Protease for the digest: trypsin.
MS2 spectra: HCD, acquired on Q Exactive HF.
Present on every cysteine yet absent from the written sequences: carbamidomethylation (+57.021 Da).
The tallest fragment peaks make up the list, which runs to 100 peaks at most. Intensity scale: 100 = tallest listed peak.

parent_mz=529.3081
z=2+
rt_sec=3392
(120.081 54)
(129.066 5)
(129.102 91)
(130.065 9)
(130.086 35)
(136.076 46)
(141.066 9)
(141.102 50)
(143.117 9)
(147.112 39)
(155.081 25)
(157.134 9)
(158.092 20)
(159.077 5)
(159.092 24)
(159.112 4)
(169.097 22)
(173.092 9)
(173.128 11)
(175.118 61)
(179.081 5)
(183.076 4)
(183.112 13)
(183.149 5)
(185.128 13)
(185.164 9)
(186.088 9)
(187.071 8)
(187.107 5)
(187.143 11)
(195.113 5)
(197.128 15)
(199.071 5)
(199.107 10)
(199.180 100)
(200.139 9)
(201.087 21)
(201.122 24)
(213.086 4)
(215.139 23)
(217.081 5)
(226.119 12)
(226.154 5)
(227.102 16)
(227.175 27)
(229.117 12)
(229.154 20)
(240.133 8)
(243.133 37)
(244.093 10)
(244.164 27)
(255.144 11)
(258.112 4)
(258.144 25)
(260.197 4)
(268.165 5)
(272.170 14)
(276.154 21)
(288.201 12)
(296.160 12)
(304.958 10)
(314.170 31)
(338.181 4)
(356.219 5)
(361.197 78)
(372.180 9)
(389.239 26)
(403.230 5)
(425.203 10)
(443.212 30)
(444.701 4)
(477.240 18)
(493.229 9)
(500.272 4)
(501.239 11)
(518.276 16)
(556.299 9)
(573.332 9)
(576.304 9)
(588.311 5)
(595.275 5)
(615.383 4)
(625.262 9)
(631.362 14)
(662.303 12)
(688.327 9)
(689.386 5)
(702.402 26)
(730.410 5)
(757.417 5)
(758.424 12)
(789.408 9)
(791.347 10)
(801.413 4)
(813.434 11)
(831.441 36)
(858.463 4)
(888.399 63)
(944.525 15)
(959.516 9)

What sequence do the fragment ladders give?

The precursor ion (m/z 529.3081, charge 2+) has a neutral mass of 1056.602 Da.

For the y series, read from the C-terminus and start from water plus a proton (19.018):
y1 147.112: +128.094 = K
y2 276.154: +129.042 = E
y3 389.239: +113.085 = L/I
y4 518.276: +129.037 = E
y5 631.362: +113.086 = L/I
y6 702.402: +71.040 = A
y7 831.441: +129.039 = E
y8 944.525: +113.084 = L/I
Step from the last y ion to MH+: 113.08 = L/I

b ladder, read from the N-terminal end, beginning with a proton (1.007):
b2 227.175: +226.168 = tentatively L/I + L/I
b3 356.219: +129.044 = E

The spectrum matches ILEALEIEK, whose calculated mass is 1056.607 Da. The mass differences alone cannot distinguish L from I.

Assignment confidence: 99%
Peak annotations: y1-H2O (129.10), y1-NH3 (130.09), y1 (147.11), a2 (199.18), b2 (227.18), y2-H2O (258.14), y2 (276.15), internal-LEA-H2O (296.16), internal-LEA (314.17), b3 (356.22), y3 (389.24), internal-EALE (443.21), y4-H2O (500.27), y4 (518.28), y5 (631.36), y6 (702.40), y7-H2O (813.43), y7 (831.44), y8 (944.53)